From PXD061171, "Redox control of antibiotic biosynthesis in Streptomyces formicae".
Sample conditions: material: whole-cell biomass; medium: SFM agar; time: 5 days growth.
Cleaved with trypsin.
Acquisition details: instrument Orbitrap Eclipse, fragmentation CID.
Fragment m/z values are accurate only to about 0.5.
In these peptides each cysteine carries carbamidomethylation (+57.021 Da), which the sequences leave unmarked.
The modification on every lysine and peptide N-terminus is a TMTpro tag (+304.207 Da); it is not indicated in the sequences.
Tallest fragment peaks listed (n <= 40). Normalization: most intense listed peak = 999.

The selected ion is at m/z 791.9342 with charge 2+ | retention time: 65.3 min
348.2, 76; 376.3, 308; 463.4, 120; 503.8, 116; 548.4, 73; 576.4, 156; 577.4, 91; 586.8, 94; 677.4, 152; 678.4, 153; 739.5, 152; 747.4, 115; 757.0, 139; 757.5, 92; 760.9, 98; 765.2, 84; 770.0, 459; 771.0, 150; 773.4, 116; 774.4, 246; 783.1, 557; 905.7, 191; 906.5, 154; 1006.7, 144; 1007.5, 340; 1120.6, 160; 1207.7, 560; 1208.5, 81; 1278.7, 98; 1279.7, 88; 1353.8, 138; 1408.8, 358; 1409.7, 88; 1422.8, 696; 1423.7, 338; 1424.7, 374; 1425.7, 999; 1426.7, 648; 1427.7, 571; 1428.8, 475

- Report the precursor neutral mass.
  1581.854 Da [(m/z − 1.00728) × 2].

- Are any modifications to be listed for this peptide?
  No modification to report.

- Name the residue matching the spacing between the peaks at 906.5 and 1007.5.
  A gap of 101.0 fits threonine (T), residue mass 101.0.

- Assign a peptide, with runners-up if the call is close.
  ASLTDLTTTAER (99%)

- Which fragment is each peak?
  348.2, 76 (a1); 376.3, 308 (b1); 463.4, 120 (b2); 503.8, 116 (?); 548.4, 73 (a3); 576.4, 156 (b3); 577.4, 91 (?); 586.8, 94 (?); 677.4, 152 (b4); 678.4, 153 (y6); 739.5, 152 (?); 747.4, 115 (?); 757.0, 139 (?); 757.5, 92 (?); 760.9, 98 (?); 765.2, 84 (?); 770.0, 459 (?); 771.0, 150 (?); 773.4, 116 (y7-H2O); 774.4, 246 (y7-NH3 or b5-H2O); 783.1, 557 (prec-H2O 2+); 905.7, 191 (b6); 906.5, 154 (y8); 1006.7, 144 (b7); 1007.5, 340 (y9); 1120.6, 160 (y10); 1207.7, 560 (y11); 1208.5, 81 (y11 isotope); 1278.7, 98 (?); 1279.7, 88 (?); 1353.8, 138 (?); 1408.8, 358 (b11); 1409.7, 88 (b11 isotope); 1422.8, 696 (?); 1423.7, 338 (?); 1424.7, 374 (?); 1425.7, 999 (?); 1426.7, 648 (?); 1427.7, 571 (?); 1428.8, 475 (?)

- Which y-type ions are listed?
  y6, y8, y9, y10 and y11.

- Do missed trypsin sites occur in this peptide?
  No site was missed.